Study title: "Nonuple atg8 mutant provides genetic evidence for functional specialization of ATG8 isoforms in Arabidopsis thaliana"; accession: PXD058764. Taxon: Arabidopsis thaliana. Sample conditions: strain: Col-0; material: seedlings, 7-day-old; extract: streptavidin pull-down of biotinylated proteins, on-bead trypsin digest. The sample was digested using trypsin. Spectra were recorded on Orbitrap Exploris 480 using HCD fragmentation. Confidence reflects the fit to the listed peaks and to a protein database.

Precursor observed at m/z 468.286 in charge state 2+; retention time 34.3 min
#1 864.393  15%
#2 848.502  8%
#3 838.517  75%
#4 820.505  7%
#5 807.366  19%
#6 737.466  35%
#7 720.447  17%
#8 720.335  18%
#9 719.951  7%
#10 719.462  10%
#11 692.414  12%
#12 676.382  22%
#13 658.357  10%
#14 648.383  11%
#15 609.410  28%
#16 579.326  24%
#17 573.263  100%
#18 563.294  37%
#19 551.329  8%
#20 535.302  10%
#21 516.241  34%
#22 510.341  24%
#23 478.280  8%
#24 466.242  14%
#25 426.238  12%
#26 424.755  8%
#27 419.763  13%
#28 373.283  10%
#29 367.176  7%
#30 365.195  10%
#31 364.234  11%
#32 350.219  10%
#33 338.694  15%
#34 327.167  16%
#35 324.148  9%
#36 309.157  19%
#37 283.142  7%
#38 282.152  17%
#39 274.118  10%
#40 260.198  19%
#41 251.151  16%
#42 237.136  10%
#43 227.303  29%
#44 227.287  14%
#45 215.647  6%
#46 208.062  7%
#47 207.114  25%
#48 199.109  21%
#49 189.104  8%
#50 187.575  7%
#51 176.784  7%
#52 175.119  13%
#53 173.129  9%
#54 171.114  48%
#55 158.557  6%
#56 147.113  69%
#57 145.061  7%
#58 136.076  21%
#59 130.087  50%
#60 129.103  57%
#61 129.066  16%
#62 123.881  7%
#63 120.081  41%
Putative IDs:
1. PTQVHLLK (prob. 99%)
Calculated monoisotopic mass: 934.5600 Da | Observed mass: 934.557 Da | Residues the ladder does not order: none
Fragment ions:
#1 864.393  15% (?)
#2 848.502  8% (?)
#3 838.517  75% (y7)
#4 820.505  7% (y7-H2O)
#5 807.366  19% (?)
#6 737.466  35% (y6)
#7 720.447  17% (y6-NH3)
#8 720.335  18% (?)
#9 719.951  7% (?)
#10 719.462  10% (?)
#11 692.414  12% (?)
#12 676.382  22% (b6)
#13 658.357  10% (?)
#14 648.383  11% (a6)
#15 609.410  28% (y5)
#16 579.326  24% (?)
#17 573.263  100% (?)
#18 563.294  37% (b5)
#19 551.329  8% (?)
#20 535.302  10% (a5)
#21 516.241  34% (?)
#22 510.341  24% (y4)
#23 478.280  8% (int(QVHL))
#24 466.242  14% (int(TQVH))
#25 426.238  12% (b4)
#26 424.755  8% (?)
#27 419.763  13% (y7++)
#28 373.283  10% (y3)
#29 367.176  7% (?)
#30 365.195  10% (int(QVH))
#31 364.234  11% (int(HLL))
#32 350.219  10% (int(VHL))
#33 338.694  15% (b6++)
#34 327.167  16% (b3)
#35 324.148  9% (?)
#36 309.157  19% (b3-H2O)
#37 283.142  7% (?)
#38 282.152  17% (b5++)
#39 274.118  10% (?)
#40 260.198  19% (y2)
#41 251.151  16% (int(HL))
#42 237.136  10% (int(VH))
#43 227.303  29% (?)
#44 227.287  14% (?)
#45 215.647  6% (?)
#46 208.062  7% (?)
#47 207.114  25% (?)
#48 199.109  21% (b2)
#49 189.104  8% (?)
#50 187.575  7% (?)
#51 176.784  7% (?)
#52 175.119  13% (?)
#53 173.129  9% (?)
#54 171.114  48% (a2)
#55 158.557  6% (?)
#56 147.113  69% (y1)
#57 145.061  7% (?)
#58 136.076  21% (?)
#59 130.087  50% (y1-NH3)
#60 129.103  57% (y1-H2O)
#61 129.066  16% (?)
#62 123.881  7% (?)
#63 120.081  41% (?)